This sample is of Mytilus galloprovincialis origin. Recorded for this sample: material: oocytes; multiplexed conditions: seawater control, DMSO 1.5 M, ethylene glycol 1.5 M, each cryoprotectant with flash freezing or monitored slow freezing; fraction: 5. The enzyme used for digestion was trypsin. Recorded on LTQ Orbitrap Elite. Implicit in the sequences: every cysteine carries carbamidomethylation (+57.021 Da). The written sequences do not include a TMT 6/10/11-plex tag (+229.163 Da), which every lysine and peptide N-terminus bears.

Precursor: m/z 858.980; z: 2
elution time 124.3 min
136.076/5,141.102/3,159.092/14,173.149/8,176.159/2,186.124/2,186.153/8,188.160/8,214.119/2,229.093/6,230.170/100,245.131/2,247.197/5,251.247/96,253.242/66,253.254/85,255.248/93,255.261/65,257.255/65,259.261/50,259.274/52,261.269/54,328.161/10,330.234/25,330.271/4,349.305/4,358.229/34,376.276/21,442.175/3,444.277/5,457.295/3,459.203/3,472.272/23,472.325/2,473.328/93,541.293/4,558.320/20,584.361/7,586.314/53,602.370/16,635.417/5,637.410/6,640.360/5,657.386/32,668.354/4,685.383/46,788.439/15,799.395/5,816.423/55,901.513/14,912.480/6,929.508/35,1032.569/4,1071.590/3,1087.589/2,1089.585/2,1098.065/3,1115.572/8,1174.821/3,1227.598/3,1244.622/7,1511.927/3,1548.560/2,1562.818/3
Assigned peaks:
- immonium W, 159.092
- intact tag, 230.170
- internal NNV, 328.161
- a1, 330.234
- b1, 358.229
- y1, 376.276
- a2, 444.277
- internal NNVM, 459.203
- b2, 472.272
- y2, 473.328
- a3, 558.320
- y3-H2O, 584.361
- b3, 586.314
- y3, 602.370
- a4, 657.386
- b4-NH3, 668.354
- b4, 685.383
- b5-NH3, 799.395
- b5, 816.423
- a6, 901.513
- b6-NH3, 912.480
- b6, 929.508
- y6, 1032.569
- b8-NH3, 1227.598
- b8, 1244.622
Peptide: QNNVMLWEPK
Conf.: 0.99
Chemical formula: C72[13C]8H127N17[15N]2O20S; Calculated mass: 1715.9435 Da; Explained intensity: 46%; Bonds covered: 9 of 9; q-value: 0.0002; Source protein: VWFD domain-containing protein (MGAL_10B075027, A0A8B6DL53); Neutral mass: 1715.945 Da